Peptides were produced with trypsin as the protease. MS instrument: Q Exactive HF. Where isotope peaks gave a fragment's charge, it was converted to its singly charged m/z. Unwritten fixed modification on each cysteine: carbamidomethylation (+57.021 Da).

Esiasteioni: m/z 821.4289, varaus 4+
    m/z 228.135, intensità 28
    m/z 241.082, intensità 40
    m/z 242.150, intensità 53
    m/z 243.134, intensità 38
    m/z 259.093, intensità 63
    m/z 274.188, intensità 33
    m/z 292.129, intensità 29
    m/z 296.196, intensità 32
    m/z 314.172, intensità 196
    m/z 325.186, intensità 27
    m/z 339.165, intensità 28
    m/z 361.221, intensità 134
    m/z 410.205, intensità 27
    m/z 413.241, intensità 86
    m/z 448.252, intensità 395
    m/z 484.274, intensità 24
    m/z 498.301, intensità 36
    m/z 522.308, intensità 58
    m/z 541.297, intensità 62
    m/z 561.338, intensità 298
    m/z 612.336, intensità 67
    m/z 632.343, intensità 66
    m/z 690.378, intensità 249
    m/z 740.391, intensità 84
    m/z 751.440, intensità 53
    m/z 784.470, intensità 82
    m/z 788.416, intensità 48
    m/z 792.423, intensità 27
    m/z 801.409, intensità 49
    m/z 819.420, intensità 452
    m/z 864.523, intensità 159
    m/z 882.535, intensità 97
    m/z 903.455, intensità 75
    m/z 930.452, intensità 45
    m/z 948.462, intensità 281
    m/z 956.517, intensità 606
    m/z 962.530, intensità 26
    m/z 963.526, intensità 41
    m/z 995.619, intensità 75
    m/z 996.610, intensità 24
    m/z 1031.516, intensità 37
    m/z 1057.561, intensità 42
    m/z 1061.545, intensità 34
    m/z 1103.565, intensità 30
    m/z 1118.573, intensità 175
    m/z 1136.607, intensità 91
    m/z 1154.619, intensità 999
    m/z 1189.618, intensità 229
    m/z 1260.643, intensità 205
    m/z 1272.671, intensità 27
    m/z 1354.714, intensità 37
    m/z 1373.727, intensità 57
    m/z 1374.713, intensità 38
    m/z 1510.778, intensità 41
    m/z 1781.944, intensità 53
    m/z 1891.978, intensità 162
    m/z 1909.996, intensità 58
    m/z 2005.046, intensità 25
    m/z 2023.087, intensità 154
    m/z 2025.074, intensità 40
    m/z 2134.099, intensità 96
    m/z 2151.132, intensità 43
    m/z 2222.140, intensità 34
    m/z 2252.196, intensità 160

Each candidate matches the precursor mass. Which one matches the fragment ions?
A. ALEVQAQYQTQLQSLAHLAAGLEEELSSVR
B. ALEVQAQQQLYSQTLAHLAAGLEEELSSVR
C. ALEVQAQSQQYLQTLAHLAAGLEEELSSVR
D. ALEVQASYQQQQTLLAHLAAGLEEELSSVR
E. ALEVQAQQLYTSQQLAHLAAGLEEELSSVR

A, i.e. ALEVQAQYQTQLQSLAHLAAGLEEELSSVR.

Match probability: 99%
Annotated peaks:
  274.188 y2+
  361.221 y3+
  448.252 y4+
  561.338 y5+
  690.378 y6+
  819.420 y7+
  948.462 y8+
  1061.545 y9+
  1118.573 y10+
  1189.618 y11+
  1510.778 y14+
  1781.944 y17+
  2151.132 y20+
  2252.196 y21+
  314.172 b3+
  413.241 b4+
  541.297 b5+
  612.336 b6+
  740.391 b7+
  903.455 b8+
  1031.516 b9+
  1260.643 b11+
  1373.727 b12+
  1909.996 b17+
  2023.087 b18+
  2222.140 b21+
  801.409 y7-H2O+
  930.452 y8-H2O+
  2134.099 y20-NH3+
  1891.978 b17-H2O+
  2005.046 b18-H2O+
  228.135 internal VQ
  241.082 internal EE-H2O
  242.150 internal QL
  243.134 internal LE
  259.093 internal EE
  292.129 internal QY